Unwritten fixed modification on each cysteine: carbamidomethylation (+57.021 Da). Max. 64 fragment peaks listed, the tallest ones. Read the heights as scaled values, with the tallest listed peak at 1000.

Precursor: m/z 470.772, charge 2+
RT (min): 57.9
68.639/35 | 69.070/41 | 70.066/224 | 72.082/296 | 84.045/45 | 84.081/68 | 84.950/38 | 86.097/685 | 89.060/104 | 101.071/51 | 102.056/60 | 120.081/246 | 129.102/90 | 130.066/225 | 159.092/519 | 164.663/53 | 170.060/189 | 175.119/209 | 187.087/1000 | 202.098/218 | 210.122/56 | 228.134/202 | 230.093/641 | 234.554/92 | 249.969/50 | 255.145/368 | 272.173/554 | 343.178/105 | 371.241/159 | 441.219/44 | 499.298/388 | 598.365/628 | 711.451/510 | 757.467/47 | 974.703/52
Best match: [Carbamyl]-WLVQVPR (99%)
Modified residues: carbamylation on the N-terminus
Chemical formula: C44H69N13O10
Calculated monoisotopic mass: 939.5290 Da
Share of listed intensity explained: 70%
Bonds covered: 6 of 6
From protein: AMP deaminase 2 (AMPD2, Q01433)
Precursor neutral mass: 939.529 Da
Assigned peaks: Imm-P (70.066); Imm-V (72.082); Imm-Q-NH3 (84.045); Imm-L/I (86.097); Imm-Q (101.071); Imm-W (159.092); y1 (175.119); a1 (202.098); int. VQ (228.134); b1 (230.093); y2-NH3 (255.145); y2 (272.173); b2 (343.178); y3 (371.241); y4 (499.298); y5 (598.365); y6 (711.451)

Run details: The sample comes from Homo sapiens. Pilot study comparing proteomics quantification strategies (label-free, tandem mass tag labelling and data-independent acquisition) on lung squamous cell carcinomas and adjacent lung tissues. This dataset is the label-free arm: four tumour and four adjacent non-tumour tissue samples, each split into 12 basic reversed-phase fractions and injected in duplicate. The digesting enzyme was trypsin. The spectra were recorded with HCD fragmentation.